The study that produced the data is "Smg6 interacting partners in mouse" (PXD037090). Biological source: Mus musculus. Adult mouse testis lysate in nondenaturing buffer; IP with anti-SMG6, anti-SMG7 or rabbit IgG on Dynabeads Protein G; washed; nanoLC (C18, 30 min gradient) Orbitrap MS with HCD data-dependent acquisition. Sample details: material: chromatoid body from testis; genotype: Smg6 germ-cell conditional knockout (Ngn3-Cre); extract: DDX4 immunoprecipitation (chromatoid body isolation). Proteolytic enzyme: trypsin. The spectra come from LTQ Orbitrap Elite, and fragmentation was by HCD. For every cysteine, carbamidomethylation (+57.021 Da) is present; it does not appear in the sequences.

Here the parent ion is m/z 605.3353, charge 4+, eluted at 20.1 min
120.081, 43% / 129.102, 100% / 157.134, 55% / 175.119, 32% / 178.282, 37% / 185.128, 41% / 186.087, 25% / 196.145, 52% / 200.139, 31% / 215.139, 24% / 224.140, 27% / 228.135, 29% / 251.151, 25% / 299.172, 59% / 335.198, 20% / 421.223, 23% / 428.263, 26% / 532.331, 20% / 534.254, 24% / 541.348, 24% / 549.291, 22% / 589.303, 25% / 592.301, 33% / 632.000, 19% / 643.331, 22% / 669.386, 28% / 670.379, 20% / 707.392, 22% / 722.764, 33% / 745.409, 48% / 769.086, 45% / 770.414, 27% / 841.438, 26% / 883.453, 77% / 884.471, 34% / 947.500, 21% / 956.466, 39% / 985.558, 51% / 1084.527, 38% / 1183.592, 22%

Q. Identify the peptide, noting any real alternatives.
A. IANLLKPDKEIVQDGDHMIIR (very high)

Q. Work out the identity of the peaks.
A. y(15)(2+) (883.45); b(3) (299.17); a(2) (157.13); y(19)(3+) (745.41); y(20)(3+) (769.09); b(2) (185.13); y(8) (956.47); y(9) (1084.53); y(10)(2+) (592.30); y(1) (175.12); int(NL-28) (200.14); int(NL) (228.14); y(5) (669.39); y(7) (841.44); y(15)(3+) (589.30); int(AN) (186.09); y(9)-17(2+) (534.25); y(7)(2+) (421.22); y(10) (1183.59); y(18)(3+) (707.39); y(16)(2+) (947.50); y(5)(2+) (335.20); y(4) (532.33); y(16)(3+) (632.00)